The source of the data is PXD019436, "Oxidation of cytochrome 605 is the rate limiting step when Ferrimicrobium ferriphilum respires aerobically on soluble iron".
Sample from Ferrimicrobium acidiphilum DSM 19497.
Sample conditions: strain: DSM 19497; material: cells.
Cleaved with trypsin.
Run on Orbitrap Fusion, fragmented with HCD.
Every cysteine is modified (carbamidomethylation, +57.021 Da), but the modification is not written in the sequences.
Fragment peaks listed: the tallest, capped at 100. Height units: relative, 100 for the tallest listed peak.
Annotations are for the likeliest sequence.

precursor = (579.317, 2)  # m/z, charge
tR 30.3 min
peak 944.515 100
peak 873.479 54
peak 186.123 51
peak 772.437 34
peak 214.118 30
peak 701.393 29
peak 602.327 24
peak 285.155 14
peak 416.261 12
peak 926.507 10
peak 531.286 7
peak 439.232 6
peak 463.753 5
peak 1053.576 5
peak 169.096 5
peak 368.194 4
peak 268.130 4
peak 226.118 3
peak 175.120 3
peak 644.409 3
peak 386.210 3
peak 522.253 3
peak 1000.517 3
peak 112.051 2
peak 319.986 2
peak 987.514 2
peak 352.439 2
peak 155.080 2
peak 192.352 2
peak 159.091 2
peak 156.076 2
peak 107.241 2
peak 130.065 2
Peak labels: 175.120: y1; 186.123: a2; 214.118: b2; 268.130: b3-NH3; 285.155: b3; 368.194: b4-H2O; 416.261: y4; 439.232: b5-H2O; 463.753: y10-H2O 2+; 531.286: y5; 602.327: y6; 701.393: y7; 772.437: y8; 873.479: y9; 926.507: y10-H2O; 944.515: y10
Candidate sequences:
1. NVATAVADAVAR [0.99]
Mods: none
Chemical formula: C48H84N16O17
Theoretical neutral mass: 1156.6200 Da
Bond coverage: 8 of 11
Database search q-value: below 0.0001
Stretches of unproven order: N1-V2, A9-A11